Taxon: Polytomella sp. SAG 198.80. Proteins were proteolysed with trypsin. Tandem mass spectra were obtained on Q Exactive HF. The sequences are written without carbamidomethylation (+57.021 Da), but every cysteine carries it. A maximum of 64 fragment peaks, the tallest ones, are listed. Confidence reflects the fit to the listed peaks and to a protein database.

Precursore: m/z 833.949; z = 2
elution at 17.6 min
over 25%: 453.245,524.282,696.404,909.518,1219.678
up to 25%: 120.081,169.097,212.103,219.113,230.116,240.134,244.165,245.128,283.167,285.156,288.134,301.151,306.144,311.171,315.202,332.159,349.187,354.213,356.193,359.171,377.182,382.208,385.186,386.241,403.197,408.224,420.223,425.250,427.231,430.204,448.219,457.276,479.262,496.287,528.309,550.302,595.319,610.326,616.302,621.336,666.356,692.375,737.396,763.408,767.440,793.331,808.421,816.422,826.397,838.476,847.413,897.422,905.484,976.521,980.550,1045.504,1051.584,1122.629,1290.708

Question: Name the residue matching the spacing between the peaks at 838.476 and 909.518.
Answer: The distance between the peaks is 71.042, which fits the residue mass of alanine (A), 71.037.

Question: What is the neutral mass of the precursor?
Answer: 1665.883 Da, the result of (m/z minus 1.00728) times 2.

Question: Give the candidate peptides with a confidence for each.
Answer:
#1 FASAAPAAAAAAPAAAAAPK (near certain, 99%)

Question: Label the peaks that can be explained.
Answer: imm. F 120.08, internal-AP 169.10, b2 219.11, internal-AAP 240.13, y2 244.17, internal-AAAA 285.16, b3-18 288.13, internal-ASAA 301.15, b3 306.14, internal-AAPA 311.17, y3 315.20, a4 349.19, b4-18 359.17, b4 377.18, internal-PAAAA 382.21, y4 386.24, a5 420.22, b5-18 430.20, b5 448.22, internal-PAAAAA 453.25, y5 457.28, y6 528.31, b7 616.30, y8 696.40, y9 767.44, y10 838.48, y11 909.52, y12 980.55, y13 1051.58, y14 1122.63, y15 1219.68, y16 1290.71